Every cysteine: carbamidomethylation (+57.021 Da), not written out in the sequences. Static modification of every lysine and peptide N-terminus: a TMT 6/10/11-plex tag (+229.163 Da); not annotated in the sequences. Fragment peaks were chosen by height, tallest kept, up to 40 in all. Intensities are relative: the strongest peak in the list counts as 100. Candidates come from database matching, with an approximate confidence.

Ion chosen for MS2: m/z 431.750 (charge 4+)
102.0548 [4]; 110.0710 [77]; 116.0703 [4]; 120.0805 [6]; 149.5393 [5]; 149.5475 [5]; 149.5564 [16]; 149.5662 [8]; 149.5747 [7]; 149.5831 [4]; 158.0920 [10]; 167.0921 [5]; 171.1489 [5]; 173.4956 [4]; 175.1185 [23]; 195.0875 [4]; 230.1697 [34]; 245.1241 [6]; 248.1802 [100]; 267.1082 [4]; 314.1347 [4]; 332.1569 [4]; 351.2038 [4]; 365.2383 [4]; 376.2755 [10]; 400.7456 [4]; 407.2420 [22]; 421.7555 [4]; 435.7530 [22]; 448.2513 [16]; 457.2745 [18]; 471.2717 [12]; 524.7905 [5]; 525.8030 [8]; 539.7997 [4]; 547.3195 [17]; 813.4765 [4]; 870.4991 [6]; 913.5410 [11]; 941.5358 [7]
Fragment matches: 175.1185 (y1 +R) | 448.2513 (y4 +VSS) | 547.3195 (y5 +V) | 813.4765 (b5) | 407.2420 (b5^2) | 870.4991 (b6 +G) | 435.7530 (b6^2) | 941.5358 (b7 +A) | 471.2717 (b7^2) | 539.7997 (b8^2 +H) | 158.0920 (y1-17) | 245.1241 (y2-17) | 332.1569 (y3-17) | 913.5410 (a7) | 110.0710 (immonium H) | 230.1697 (intact tag)
Best hit: RLAQDGAHVVVSSR
Match confidence: 99%
Runners-up: none in contention
Calculated monoisotopic mass: 1722.9692 Da | Backbone bonds with an ion: 7 of 13 | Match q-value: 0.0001 | Residues whose order the peaks leave open: R1-D5, V11-S13

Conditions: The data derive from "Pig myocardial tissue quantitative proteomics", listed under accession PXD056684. The sample material stems from Sus scrofa domesticus. The sample: strain: Large White; material: myocardial tissue. Digestion protease: trypsin. Data were collected with HCD fragmentation on Orbitrap Fusion.